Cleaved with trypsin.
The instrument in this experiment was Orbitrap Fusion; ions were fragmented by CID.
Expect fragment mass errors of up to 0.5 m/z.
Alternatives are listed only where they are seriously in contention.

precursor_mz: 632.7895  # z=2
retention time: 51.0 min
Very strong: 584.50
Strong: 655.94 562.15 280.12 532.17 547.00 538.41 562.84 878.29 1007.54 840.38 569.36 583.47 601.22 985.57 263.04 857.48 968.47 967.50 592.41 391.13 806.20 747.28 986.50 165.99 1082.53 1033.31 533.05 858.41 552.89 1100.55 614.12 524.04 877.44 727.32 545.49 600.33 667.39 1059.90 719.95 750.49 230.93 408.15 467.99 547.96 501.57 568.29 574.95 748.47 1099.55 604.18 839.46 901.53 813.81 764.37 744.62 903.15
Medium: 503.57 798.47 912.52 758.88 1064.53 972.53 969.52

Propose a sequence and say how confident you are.
1) EEELKDIQNM(+15.99) [confident]

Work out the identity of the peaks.
- y1, 165.99
- y2-NH3, 263.04
- y2, 280.12
- y3-NH3, 391.13
- y3, 408.15
- y9++, 568.29
- b6-NH3, 727.32
- y6, 764.37
- b7-H2O, 839.46
- b7-NH3, 840.38
- b7, 857.48
- y7, 877.44
- b8-H2O, 967.50
- b8-NH3, 968.47
- b8-NH3 M+1, 969.52
- b8, 985.57
- b9-NH3, 1082.53
- b9, 1099.55

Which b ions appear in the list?
b7, b8 and b9.

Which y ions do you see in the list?
y1, y2, y3, y6, y7 and y9.

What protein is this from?
Kinectin (KTN1, Q86UP2), residues 634 to 643.